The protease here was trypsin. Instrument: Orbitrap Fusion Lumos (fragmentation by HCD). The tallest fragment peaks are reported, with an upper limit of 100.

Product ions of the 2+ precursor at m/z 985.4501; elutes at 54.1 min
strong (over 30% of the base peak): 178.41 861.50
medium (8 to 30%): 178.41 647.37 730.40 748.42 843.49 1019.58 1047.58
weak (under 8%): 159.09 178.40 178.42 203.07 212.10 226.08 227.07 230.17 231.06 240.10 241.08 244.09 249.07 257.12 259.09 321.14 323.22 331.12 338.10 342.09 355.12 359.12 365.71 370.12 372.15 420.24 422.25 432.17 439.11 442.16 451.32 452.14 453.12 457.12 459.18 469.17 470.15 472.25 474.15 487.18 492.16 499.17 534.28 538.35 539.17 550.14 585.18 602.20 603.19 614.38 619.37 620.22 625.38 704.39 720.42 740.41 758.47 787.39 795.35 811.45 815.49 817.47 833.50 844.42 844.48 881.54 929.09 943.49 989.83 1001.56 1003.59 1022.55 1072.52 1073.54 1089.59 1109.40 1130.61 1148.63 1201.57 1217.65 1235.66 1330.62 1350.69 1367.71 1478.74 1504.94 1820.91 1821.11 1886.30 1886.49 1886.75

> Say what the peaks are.
ion	m/z
imm. W	159.09
y2-H2O	231.06
y2	249.07
int(SDQ)	331.12
int(QDD)	359.12
int(DQQ)	372.15
b1	420.24
int(TSDQ)	432.17
int(SDQQ)	459.18
y4-H2O	474.15
int(DQQD)	487.18
y4	492.16
b2	534.28
y5-H2O	602.20
y5-NH3	603.19
a3	619.37
y5	620.22
b3	647.37
a4	720.42
b4-H2O	730.40
b4	748.42
a5	833.50
b5-H2O	843.49
b5-NH3	844.48
b5	861.50
a6	1019.58
b6	1047.58
y9	1109.40
b7-H2O	1130.61
b7	1148.63
b8-H2O	1217.65
b8	1235.66
b9	1350.69
b10	1478.74

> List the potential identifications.
1. (tmtpro)-DNLTLWTSDQQDDD (0.99)

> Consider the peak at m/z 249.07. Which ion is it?
Ion: y2. m/z: 249.07. Corresponds to the last 2 residues (DD), charge 1+.